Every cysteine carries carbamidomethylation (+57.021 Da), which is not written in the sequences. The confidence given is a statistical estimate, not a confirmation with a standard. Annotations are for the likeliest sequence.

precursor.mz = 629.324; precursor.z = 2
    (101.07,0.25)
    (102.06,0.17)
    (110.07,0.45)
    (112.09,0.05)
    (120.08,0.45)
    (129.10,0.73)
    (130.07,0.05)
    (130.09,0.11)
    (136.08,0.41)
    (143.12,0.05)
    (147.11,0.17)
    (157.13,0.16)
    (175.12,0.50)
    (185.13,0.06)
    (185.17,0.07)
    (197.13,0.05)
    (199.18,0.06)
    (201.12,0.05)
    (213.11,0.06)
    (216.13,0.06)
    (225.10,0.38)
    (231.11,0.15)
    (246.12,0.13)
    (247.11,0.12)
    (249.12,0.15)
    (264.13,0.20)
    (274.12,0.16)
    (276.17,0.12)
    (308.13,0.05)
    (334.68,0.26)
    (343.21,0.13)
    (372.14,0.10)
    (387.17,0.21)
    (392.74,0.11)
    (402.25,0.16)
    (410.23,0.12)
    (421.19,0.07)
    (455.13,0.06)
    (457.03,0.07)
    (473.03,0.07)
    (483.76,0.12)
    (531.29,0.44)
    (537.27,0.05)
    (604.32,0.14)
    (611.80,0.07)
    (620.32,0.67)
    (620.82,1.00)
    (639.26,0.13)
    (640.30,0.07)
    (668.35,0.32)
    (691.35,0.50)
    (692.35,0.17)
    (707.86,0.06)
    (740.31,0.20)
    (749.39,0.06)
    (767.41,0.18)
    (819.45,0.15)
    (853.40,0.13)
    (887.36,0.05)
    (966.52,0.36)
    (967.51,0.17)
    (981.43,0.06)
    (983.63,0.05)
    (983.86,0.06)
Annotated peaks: {"175.12": "y1", "343.21": "y3", "604.32": "y5", "691.35": "y6", "819.45": "y7", "410.23": "y7^2+", "966.52": "y8", "483.76": "y8^2+", "274.12": "b2-H2O", "421.19": "b3-H2O", "101.07": "a1", "264.13": "a2", "620.32": "p-H2O^2+", "620.82": "p-NH3^2+", "216.13": "internal KS", "276.17": "internal FK", "112.09": "R-NH3 immonium", "120.08": "F immonium", "136.08": "Y immonium"}
Rank 1: QYFKSNFPAR
Reliability: high
Modified residues: none | Elemental formula: C59H84N16O15 | Matched intensity: 46% | Bond coverage: 6 of 9 | Protein's organism: Homo sapiens | Precursor neutral mass: 1256.633 Da

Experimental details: Taxonomy: Homo sapiens. Experimental condition: method: Q Exactive, LC-MS/MS. The proteins had been digested by trypsin. Fragmentation was carried out by HCD.